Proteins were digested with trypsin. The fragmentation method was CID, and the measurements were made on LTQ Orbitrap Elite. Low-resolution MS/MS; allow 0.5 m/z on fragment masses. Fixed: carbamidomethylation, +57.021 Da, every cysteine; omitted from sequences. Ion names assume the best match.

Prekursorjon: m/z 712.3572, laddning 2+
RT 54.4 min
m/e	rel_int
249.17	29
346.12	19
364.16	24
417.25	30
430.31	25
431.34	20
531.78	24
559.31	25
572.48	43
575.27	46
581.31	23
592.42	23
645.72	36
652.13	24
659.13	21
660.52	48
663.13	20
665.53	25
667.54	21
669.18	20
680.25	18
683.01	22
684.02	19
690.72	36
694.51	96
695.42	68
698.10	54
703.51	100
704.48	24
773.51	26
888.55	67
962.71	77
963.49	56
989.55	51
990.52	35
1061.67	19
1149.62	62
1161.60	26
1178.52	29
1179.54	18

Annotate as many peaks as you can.
| m/z | ion |
|---|---|
| 430.31 | y4 |
| 559.31 | y5 |
| 660.52 | y6 |
| 773.51 | y7 |
| 888.55 | y8 |
| 989.55 | y9 |
| 1161.60 | y11 |
| 581.31 | y11²⁺ |
| 364.16 | b3 |
| 1178.52 | b11 |
| 346.12 | b3-H2O |
| 417.25 | b4-H2O |
| 703.51 | parent-H2O²⁺ |
| 990.52 | y9 iso1 |
| 1179.54 | b11 iso1 |

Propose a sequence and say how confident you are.
DFTATDLTELAAR 0.99

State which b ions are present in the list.
b3 and b11.

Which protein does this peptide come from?
Acetyl-CoA acyltransferase 2 (ACAA2, A0A8C0M0D8), residues 26 to 38; it is shared, with other genes numbering 2.